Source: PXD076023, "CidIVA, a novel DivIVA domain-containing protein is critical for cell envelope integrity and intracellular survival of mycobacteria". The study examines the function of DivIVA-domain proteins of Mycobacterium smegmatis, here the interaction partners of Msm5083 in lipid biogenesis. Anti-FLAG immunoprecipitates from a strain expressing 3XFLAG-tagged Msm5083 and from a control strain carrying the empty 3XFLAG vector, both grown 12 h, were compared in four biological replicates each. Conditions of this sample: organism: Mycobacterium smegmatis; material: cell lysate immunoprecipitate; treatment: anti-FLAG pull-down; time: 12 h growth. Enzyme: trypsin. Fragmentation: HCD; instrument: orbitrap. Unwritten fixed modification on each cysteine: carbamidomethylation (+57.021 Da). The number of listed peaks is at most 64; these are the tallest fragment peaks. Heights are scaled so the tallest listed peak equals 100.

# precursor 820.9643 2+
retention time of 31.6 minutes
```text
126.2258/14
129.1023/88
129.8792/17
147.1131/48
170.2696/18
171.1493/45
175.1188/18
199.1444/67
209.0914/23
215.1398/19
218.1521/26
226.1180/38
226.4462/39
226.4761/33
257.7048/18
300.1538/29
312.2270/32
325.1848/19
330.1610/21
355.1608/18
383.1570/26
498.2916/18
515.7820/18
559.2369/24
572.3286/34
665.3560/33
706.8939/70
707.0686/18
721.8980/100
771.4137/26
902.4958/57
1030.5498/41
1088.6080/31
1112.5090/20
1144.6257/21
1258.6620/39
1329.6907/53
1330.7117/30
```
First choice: VVIADLQADKGEALAK
How sure: high, 99%
Modified residues: none | Mass error: -0.3 ppm | Matched intensity: 57% | Bonds covered: 8 of 15 | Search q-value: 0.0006
Annotation:
129.1023: y1-H2O+
147.1131: y1+
171.1493: a2+
199.1444: b2+
218.1521: y2+
300.1538: internal IAD
312.2270: b3+
498.2916: b5+
515.7820: y10++
572.3286: y11++
665.3560: y13++
721.8980: y14++
902.4958: y9+
1030.5498: y10+
1258.6620: y12+
1329.6907: y13+